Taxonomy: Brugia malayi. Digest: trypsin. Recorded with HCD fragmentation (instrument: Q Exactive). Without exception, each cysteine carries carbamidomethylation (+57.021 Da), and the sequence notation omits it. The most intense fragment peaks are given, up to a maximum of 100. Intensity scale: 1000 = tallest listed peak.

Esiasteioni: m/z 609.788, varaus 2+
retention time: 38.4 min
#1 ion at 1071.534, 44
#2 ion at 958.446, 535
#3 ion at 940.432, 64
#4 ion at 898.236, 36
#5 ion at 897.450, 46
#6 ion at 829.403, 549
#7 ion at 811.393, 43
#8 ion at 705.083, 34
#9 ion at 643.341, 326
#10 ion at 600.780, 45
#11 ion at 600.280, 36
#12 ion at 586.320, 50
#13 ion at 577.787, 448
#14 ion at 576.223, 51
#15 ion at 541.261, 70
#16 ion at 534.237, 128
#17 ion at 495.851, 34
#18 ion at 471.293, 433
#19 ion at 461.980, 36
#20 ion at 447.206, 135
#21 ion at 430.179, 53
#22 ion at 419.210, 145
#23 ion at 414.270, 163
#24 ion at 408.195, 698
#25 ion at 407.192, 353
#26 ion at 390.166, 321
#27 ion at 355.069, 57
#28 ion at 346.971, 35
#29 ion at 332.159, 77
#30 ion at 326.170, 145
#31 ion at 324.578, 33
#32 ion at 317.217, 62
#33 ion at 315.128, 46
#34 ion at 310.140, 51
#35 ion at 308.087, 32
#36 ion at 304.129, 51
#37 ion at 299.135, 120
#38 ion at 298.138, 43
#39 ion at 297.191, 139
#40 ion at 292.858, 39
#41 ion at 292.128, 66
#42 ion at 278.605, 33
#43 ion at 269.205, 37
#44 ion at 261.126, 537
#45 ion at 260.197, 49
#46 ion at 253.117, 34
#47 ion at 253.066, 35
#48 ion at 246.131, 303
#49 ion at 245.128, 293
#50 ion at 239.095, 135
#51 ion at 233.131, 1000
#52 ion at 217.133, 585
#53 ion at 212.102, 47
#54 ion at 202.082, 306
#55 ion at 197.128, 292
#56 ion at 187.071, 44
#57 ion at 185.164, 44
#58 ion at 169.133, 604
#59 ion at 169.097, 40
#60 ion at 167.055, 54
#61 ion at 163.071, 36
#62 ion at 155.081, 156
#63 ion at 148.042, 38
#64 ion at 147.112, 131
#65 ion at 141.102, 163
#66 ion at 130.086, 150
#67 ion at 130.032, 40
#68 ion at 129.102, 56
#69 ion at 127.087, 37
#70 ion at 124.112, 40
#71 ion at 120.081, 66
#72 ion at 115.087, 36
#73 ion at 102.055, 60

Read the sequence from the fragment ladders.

Precursor m/z = 609.788, charge = 2+, neutral mass = 1217.561 Da.

y ladder from the C-terminus, baseline water + proton = 19.018:
y1 147.112: +128.094 = K
y2 260.197: +113.085 = L/I
y3 317.217: +57.020 = G
y4 414.270: +97.053 = P
y5 471.293: +57.023 = G
y6 586.320: +115.027 = D
y7 643.341: +57.021 = G
y? 829.403: +186.062 = a gap that fits W, or A + D, or E + G (order open)
y? 958.446: +129.043 = E
y? 1071.534: +113.088 = L/I
Gap between the last y ion and the whole peptide (MH+): 147.03 = M(+15.99)

b ions: N-terminus first, starting mass one proton (1.007):
b2 261.126: +260.119 = a gap that fits L/I + M(+15.99), or P + Y (order open)
b3 390.166: +129.040 = E

That gives M[Oxidation]LE{186.062}GDGPGLK; these steps do not settle the rest. L is written for L/I.

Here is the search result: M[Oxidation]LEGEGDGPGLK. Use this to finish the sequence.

186.062 Da is GE, whose residues add up to 186.064.
The peptide's calculated mass is 1217.560 Da.

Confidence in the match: 99%
Fragment assignments:
a2	233.131
y9	829.403
b2	261.126
y10	958.446
precursor-64^2+	577.787
y5	471.293
y7	643.341
b3	390.166
b2-64	197.128
y4	414.270
internal GP	155.081
y1-17	130.086
b3-64	326.170
y1	147.112
y10-18	940.432
y3	317.217
imm(E)	102.055
y1-18	129.102
y6	586.320
y2	260.197
internal GPG	212.102
precursor-18^2+	600.780
y11	1071.534
internal EG	187.071
y9-18	811.393
internal GP-28	127.087